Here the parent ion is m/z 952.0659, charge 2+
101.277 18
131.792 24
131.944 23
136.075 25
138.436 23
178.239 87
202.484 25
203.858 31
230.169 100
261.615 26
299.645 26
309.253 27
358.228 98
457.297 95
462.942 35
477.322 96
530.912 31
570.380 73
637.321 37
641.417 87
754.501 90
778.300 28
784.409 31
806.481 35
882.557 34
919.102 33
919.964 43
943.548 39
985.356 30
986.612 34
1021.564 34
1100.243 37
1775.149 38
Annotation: 230.169 intact tag | 358.228 b1 | 477.322 y2 | 457.297 b2 | 754.501 b5 | 641.417 b4 | 570.380 b3 | 943.548 p-NH3++ | 806.481 y5 | 882.557 b6 | 1021.564 y7
Possible peptides:
* [+229.1629]-QVLALQSQLTDTK[+229.1629] 0.99
PTMs: a TMT 6/10/11-plex tag on the N-terminus and a TMT 6/10/11-plex tag on K13
Molecular formula: C78[13C]8H149N19[15N]2O26
Intensity explained: 52%
Bonds covered: 8 of 12
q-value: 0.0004
Protein match: Myosin heavy chain 10 (MYH10, A0ABI7Z1Y0)
Organism: Felis catus
Precursor neutral mass: 1902.117 Da
Order not shown by the fragments: S7-Q8, L9-D11, T12-K13

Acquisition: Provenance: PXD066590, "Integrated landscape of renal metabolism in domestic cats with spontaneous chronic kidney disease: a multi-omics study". Sample source (organism): Felis catus. Sample details: material: kidney medulla. Protein cleavage by trypsin. Analysis was carried out on Orbitrap Fusion Lumos.